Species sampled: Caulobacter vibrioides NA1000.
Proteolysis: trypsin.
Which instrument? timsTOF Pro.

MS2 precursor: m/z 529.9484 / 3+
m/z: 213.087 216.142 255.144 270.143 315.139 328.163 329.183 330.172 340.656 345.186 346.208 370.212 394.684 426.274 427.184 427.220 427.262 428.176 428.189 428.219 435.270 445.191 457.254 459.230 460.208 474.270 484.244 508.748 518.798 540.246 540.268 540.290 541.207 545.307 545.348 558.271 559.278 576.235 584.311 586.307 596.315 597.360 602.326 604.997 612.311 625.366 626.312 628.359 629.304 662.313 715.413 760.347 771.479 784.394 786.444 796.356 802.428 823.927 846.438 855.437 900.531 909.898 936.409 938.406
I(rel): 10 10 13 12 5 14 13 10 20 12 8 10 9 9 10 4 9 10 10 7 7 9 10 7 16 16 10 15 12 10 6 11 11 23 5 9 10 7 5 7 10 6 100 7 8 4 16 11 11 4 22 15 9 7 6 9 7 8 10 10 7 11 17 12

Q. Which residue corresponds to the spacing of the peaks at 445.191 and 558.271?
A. The two peaks differ by 113.080; this matches leucine or isoleucine (L/I), residue mass 113.084.

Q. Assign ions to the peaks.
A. int. GAQA at 328.163, y4-NH3 at 329.183, b3 at 330.172, y4 at 346.208, int. LGAQ at 370.212, b4-H2O at 427.184, b4 at 445.191, y5 at 474.270, b5-H2O at 540.268, y6 at 545.307, b5 at 558.271, y7 at 602.326, y8 at 715.413, b7-H2O at 784.394, y9 at 786.444, b8-H2O at 855.437

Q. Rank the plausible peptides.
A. ELSDLMLALGAQAGAK (0.99)